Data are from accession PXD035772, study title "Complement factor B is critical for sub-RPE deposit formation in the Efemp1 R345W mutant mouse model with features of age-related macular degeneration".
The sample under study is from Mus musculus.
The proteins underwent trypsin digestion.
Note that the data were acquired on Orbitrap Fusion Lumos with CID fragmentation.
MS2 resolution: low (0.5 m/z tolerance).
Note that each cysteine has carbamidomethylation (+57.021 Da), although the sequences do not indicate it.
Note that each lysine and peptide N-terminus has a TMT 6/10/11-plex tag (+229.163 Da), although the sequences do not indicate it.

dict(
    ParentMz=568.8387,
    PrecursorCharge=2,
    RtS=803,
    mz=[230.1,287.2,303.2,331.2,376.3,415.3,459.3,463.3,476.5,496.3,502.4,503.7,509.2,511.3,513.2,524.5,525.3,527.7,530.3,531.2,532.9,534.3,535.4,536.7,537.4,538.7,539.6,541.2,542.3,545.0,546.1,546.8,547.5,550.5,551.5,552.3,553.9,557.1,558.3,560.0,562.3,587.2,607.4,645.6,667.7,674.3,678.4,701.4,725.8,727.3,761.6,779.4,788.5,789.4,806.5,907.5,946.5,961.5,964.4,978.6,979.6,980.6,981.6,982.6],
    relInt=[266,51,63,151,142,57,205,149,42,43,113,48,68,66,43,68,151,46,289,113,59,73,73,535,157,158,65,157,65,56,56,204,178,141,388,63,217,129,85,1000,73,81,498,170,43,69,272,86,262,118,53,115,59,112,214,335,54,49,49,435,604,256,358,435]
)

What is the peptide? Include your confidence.
TQAGSSK
Posterior probability: 99%
Competing matches: nothing close

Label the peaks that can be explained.
303.2 [a1]; 331.2 [b1]; 376.3 [y1]; 459.3 [b2]; 463.3 [y2]; 502.4 [a3]; 513.2 [b3-NH3]; 530.3 [b3]; 531.2 [b3 isotope]; 550.5 [y3]; 560.0 [precursor-H2O++]; 607.4 [y4]; 674.3 [b5]; 678.4 [y5]; 761.6 [b6]; 788.5 [y6-H2O]; 789.4 [y6-NH3]; 806.5 [y6]

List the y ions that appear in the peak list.
y1, y2, y3, y4, y5 and y6.

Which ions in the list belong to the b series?
b1, b2, b3, b5 and b6.

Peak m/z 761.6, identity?
The ion at m/z 761.6 is b6, corresponding to the first 6 residues (TQAGSS), charge 1+.